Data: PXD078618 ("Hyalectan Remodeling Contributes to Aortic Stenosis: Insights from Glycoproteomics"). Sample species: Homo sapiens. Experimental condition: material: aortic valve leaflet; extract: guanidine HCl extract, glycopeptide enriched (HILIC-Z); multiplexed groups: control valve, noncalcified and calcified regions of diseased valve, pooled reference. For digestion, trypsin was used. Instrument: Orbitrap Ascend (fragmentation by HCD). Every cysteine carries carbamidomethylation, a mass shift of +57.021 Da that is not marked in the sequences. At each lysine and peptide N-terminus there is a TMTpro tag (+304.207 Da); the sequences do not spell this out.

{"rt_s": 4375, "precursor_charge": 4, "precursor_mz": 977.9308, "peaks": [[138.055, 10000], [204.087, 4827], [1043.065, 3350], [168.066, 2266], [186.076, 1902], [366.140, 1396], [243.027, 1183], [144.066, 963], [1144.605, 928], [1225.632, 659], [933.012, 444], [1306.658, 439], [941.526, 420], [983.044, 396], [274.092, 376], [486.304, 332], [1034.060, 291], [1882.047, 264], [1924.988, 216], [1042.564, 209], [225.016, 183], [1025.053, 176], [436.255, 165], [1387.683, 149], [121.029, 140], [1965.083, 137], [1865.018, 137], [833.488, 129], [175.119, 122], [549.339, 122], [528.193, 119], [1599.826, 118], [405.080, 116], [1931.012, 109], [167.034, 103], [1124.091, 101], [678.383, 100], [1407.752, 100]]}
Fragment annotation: 175.119 = y1, 486.304 = y4, 833.488 = y7, 436.255 = b1, 549.339 = b2, 678.383 = b3, 138.055 = HexNAc fragment, 144.066 = HexNAc fragment, 168.066 = HexNAc-2H2O, 186.076 = HexNAc-H2O, 204.087 = HexNAc, 366.140 = HexHexNAc, 528.193 = Hex2HexNAc, 941.526 = Y0²⁺, 1043.065 = Y1²⁺, 1144.605 = Y2²⁺, 1225.632 = Y3²⁺, 1306.658 = Y4²⁺, 1387.683 = Y5²⁺, 1882.047 = Y0
Call: MIENGSLSFLPTLR carrying about 2027 Da of N-glycan of unsettled composition
Match confidence: 0.90